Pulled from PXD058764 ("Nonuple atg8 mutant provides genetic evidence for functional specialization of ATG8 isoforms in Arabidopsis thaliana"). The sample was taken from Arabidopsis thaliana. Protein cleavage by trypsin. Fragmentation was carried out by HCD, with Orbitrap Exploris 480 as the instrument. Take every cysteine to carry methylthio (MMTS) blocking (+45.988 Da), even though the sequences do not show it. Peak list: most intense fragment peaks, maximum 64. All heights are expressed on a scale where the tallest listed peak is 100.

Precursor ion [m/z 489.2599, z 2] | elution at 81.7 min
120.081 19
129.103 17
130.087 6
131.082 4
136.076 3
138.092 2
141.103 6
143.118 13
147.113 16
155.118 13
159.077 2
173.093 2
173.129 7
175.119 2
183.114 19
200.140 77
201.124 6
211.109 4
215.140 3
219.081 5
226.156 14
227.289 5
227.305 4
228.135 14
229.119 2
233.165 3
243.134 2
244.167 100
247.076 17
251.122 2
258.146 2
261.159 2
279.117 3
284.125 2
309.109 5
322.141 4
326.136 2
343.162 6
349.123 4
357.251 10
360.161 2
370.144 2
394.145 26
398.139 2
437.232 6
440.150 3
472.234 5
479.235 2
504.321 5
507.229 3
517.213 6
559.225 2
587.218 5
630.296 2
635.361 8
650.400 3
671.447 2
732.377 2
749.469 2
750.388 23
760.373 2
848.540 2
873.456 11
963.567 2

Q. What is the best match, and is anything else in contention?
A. NLDMFIPK
Posterior probability: 99%

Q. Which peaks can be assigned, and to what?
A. 147.113 = y(1), 244.167 = y(2), 357.251 = y(3), 504.321 = y(4), 635.361 = y(5), 750.388 = y(6), 228.135 = b(2), 343.162 = b(3), 129.103 = y(1)-H2O, 130.087 = y(1)-NH3, 226.156 = y(2)-H2O, 732.377 = y(6)-H2O, 211.109 = b(2)-NH3, 326.136 = b(3)-NH3, 200.140 = a(2), 201.124 = internal LD-CO, 219.081 = internal DM-CO, 229.119 = internal LD, 233.165 = internal FI-CO, 247.076 = internal DM, 251.122 = internal MF-CO, 261.159 = internal FI, 279.117 = internal MF, 360.161 = internal LDM, 394.145 = internal DMF, 507.229 = internal LDMF, 120.081 = immonium F

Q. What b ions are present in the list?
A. b2 and b3.

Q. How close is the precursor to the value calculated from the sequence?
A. Referenced to the computed m/z of 489.2599, the error is +0.1 ppm.